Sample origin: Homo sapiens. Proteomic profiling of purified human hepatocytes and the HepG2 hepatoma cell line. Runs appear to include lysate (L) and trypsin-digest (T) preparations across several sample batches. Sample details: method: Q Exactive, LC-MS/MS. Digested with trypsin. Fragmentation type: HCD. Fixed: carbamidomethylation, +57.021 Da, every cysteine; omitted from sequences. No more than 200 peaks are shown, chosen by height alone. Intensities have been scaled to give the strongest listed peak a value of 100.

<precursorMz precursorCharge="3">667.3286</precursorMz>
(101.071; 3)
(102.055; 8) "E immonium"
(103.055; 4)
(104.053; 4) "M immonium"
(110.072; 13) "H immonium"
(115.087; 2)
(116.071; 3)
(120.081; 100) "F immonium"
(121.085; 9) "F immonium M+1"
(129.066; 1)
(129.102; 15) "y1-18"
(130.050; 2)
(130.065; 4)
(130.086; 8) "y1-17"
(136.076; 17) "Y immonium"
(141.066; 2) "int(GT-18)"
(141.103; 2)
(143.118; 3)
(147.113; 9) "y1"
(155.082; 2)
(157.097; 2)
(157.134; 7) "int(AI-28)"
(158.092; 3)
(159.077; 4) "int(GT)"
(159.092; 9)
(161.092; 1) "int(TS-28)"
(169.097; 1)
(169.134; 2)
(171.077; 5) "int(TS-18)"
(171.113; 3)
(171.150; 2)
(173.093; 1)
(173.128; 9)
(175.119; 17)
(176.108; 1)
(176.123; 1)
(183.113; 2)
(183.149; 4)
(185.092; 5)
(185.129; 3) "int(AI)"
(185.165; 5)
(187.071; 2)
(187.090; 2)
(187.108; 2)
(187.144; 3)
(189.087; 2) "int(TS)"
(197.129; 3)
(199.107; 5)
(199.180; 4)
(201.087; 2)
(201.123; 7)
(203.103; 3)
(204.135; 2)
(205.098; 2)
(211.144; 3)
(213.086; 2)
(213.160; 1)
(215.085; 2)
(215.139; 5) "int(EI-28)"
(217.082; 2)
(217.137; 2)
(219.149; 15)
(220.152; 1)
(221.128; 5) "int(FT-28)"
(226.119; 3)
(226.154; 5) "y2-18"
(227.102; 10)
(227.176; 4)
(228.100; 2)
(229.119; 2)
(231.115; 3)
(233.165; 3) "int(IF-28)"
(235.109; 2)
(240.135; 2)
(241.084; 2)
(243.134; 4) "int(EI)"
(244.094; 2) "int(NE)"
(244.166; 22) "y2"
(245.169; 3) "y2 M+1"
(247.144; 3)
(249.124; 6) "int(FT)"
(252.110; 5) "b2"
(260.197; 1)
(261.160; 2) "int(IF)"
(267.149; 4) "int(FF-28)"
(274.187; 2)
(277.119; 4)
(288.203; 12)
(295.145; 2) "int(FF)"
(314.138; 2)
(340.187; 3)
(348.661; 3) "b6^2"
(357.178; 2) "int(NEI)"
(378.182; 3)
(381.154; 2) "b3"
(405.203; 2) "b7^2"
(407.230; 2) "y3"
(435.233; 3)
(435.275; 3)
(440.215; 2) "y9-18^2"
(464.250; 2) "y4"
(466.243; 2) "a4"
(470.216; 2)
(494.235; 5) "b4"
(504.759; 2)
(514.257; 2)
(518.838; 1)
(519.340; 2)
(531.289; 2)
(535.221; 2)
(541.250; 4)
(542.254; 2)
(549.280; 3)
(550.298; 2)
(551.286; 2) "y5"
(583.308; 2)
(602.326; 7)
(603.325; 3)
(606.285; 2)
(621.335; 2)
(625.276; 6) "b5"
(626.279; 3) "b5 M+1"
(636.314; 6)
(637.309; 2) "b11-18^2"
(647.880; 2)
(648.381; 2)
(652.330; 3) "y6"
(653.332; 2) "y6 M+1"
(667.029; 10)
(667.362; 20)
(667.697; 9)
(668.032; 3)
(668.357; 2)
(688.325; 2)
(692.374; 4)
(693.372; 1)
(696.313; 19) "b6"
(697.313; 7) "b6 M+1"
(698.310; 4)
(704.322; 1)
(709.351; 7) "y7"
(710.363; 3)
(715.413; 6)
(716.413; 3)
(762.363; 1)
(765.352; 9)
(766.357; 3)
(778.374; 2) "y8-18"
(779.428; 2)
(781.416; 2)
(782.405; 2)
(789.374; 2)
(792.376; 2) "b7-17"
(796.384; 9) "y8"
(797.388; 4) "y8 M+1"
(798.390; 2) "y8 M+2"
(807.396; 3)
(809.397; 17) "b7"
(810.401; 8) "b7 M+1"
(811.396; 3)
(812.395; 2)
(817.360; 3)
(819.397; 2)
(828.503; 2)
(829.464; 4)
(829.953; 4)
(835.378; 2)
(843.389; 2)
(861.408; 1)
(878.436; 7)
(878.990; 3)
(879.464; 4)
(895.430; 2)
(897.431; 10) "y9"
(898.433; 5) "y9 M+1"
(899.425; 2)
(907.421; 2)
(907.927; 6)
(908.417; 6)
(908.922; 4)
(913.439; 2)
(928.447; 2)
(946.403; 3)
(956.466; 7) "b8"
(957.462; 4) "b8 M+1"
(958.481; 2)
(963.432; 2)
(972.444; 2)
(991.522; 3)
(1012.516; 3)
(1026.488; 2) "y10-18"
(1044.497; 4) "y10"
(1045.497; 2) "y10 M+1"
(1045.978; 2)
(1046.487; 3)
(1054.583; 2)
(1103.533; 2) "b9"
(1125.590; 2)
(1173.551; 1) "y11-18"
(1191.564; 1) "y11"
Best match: HNEIMAIFFTSGTSGYPK (very strong, 99%)
Elemental formula: C91H134N22O27S | Monoisotopic mass: 1998.9509 Da | Bonds covered: 16 of 17 | Protein's organism: Homo sapiens